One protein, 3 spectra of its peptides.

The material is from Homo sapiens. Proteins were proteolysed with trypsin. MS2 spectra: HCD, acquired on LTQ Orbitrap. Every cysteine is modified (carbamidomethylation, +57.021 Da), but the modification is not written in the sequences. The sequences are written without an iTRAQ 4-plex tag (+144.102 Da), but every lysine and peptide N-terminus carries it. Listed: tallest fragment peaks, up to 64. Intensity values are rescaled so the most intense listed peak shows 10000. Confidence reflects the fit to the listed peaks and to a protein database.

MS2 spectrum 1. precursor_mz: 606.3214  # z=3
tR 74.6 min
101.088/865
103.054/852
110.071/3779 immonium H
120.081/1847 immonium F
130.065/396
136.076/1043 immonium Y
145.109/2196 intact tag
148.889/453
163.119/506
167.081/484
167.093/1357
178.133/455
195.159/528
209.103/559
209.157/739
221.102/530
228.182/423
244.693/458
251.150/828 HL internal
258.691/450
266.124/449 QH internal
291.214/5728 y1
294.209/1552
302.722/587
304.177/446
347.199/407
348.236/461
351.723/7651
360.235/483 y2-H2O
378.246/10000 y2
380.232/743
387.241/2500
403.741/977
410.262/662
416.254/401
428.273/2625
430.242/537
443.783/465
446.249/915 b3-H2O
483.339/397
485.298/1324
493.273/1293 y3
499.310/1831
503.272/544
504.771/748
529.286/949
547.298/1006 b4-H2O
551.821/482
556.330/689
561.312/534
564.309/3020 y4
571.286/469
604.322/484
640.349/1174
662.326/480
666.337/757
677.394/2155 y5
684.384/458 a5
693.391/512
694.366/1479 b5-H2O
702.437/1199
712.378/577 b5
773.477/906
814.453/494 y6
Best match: FATTFYQHLADSK [0.99]

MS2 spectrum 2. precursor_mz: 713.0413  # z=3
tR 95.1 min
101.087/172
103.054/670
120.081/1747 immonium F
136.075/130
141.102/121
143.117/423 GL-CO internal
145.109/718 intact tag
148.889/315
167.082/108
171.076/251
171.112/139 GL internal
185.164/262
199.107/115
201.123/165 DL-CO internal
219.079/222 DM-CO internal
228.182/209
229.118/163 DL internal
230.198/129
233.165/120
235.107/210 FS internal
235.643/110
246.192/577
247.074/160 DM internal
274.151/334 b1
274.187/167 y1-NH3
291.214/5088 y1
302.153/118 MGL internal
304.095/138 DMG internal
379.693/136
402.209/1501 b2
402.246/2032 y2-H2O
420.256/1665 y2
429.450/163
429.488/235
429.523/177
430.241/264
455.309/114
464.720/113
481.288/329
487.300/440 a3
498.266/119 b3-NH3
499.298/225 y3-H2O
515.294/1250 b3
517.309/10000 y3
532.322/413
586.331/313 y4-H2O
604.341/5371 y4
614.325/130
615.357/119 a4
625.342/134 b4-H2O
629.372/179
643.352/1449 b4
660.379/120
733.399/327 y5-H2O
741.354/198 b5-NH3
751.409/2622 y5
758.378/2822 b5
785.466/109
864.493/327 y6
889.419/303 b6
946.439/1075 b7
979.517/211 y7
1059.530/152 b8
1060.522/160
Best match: EQLQDMGLVDLFSPEK [0.99]

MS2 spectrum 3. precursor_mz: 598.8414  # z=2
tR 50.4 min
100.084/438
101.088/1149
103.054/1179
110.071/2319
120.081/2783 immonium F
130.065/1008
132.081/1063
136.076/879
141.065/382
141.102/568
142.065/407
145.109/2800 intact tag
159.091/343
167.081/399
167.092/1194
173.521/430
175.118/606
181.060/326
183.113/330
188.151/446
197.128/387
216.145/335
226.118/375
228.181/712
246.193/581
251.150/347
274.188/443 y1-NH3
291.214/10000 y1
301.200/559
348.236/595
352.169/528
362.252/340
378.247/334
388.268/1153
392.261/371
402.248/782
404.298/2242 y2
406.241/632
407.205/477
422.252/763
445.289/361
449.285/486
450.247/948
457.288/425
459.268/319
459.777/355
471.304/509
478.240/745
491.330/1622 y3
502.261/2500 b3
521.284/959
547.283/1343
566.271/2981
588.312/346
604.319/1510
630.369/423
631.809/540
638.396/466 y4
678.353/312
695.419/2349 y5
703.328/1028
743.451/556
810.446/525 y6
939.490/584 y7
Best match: IEDGFSLK [0.99]

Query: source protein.
Antithrombin-III (SERPINC1, P01008).

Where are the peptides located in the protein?
FATTFYQHLADSK (90-102), IEDGFSLK (357-364), EQLQDMGLVDLFSPEK (365-380).

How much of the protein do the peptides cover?
Coverage = 37/464 residues = 8%.